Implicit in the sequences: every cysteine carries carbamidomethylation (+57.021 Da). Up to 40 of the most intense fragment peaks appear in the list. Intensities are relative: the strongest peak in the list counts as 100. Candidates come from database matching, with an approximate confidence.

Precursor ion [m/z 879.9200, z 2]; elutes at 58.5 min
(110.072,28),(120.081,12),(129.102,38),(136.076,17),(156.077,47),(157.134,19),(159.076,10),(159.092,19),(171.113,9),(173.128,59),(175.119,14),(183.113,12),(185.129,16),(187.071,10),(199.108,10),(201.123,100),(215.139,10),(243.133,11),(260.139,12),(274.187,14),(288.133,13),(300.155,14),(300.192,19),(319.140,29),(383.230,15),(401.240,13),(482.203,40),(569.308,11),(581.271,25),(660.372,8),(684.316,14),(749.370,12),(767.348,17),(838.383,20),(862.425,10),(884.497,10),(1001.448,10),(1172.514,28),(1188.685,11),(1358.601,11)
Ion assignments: y1 = 156.08, y2 = 319.14, y3 = 482.20, y4 = 581.27, y5 = 767.35, y6 = 838.38, y7 = 1001.45, y9 = 1172.51, y10 = 1358.60, b2 = 201.12, b3 = 300.19, b4 = 401.24, b2-H2O = 183.11, b4-H2O = 383.23, b5-H2O = 569.31, a2 = 173.13, TW-CO internal = 260.14, TW internal = 288.13, imm. H = 110.07, imm. Y = 136.08, imm. W = 159.09
ID: SLVTWGNYAWVYYH
Assignment confidence: confident, 99%
Modified residues: none | Formula: C87H111N19O21 | Mass error: +3.0 ppm | Bond coverage: 11 of 13 | Measured neutral mass: 1757.825 Da

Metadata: Source species: Homo sapiens. The peptide ions were fragmented by HCD.